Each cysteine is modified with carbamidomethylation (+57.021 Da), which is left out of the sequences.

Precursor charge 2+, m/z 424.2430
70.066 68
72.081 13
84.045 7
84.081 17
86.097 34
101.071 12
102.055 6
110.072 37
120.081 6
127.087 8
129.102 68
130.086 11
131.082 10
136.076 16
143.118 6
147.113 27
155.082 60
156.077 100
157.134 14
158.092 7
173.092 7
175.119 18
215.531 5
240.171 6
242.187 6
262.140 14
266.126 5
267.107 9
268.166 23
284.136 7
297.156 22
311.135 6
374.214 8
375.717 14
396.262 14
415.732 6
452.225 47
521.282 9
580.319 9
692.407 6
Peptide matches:
1. PGLKPAQH | very strong, 99%
Molecular formula: C38H62N12O10
Precursor mass error: +0.3 ppm
Share of listed intensity explained: 67%
Backbone bonds with an ion: 6 of 7
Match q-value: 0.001
Peptide ends: one end was not made by the enzyme
Order not fixed by the main ion series: P5-A6
Peaks accounted for: 70.066 Imm-P | 84.045 Imm-Q-17 | 84.081 Imm-K-17 | 86.097 Imm-L/I | 101.071 Imm-Q | 110.072 Imm-H | 127.087 a2 | 155.082 b2 | 156.077 y1 | 240.171 a3 | 242.187 int LK | 266.126 y2-18 | 267.107 y2-17 | 268.166 b3 | 284.136 y2 | 297.156 int PAQ | 375.717 y7^2+ | 396.262 b4 | 415.732 precursor-17^2+ | 452.225 y4 | 580.319 y5 | 692.407 b7

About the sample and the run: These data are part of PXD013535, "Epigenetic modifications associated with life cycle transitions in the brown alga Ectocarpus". Species sampled: Ectocarpus siliculosus. Digestion protease: trypsin. Fragment spectra were generated by HCD and measured on Q Exactive HF-X.